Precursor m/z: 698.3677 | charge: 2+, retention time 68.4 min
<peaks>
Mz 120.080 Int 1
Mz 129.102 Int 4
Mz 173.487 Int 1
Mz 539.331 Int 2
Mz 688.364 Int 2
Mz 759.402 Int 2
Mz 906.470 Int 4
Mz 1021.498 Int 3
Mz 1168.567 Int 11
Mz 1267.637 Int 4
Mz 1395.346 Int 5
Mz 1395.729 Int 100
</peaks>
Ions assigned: y6+ (688.364); y7+ +A (759.402); y8+ +F (906.470); y9+ +D (1021.498); y10+ +F (1168.567); y11+ +V (1267.637); prec+ (1395.729); immonium F (120.080)
Peptide call: KVFDFAGEEVRV (very strong, 99%)
Modifications: none
Calculated monoisotopic mass: 1394.7194 Da
Mass error: +1.0 ppm
Cleavages seen: 6 of 11
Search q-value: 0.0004
Stretches of unproven order: G7-V12

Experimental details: organism=Homo sapiens. Experimental condition: run type: fraction series; strain: SK-N-MC expressing HLA-A*02:01; material: cells; health: Ewing sarcoma; treatment: untreated; extract: HLA class I peptides (bb7.2 immunoprecipitation); fraction: 5. Protease digestion: not performed. Data acquired on Orbitrap Fusion.